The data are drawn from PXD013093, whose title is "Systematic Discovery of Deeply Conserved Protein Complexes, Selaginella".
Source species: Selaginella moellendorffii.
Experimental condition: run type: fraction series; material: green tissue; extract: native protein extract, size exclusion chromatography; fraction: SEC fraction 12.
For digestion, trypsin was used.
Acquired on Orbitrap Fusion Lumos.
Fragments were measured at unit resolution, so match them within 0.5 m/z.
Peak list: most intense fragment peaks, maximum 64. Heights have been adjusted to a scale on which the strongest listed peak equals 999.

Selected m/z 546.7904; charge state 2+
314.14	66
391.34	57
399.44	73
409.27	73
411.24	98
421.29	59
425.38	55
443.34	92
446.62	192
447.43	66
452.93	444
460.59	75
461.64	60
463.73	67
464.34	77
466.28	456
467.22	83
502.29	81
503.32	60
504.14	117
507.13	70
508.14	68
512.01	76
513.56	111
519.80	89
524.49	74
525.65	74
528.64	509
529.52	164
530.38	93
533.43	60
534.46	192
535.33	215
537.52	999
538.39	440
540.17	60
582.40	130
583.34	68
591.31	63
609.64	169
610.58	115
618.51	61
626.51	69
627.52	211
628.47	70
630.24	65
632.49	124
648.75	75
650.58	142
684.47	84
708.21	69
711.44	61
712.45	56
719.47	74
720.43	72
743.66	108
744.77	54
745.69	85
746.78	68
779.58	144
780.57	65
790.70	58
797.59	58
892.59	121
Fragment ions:
391.34,y3-H2O
409.27,y3
425.38,b4-H2O
443.34,b4
466.28,y4
467.22,y4 iso1
537.52,y5
609.64,b6-H2O
627.52,b6
628.47,b6 iso1
632.49,y6-H2O
650.58,y6
684.47,b7
779.58,y7
780.57,y7 iso1
892.59,y8
Candidate peptides:
* SILELAGSM[Oxidation]R (prob. 0.99)
Modified residues: oxidation on M9 | Molecular formula: C45H81N13O16S | Calculated mass: 1091.5645 Da | Precursor error: +1.6 ppm | Backbone bonds with an ion: 6 of 9 | Organism: Selaginella moellendorffii | Precursor neutral mass: 1091.566 Da | Stretches of unproven order: S1-I2, S8-R10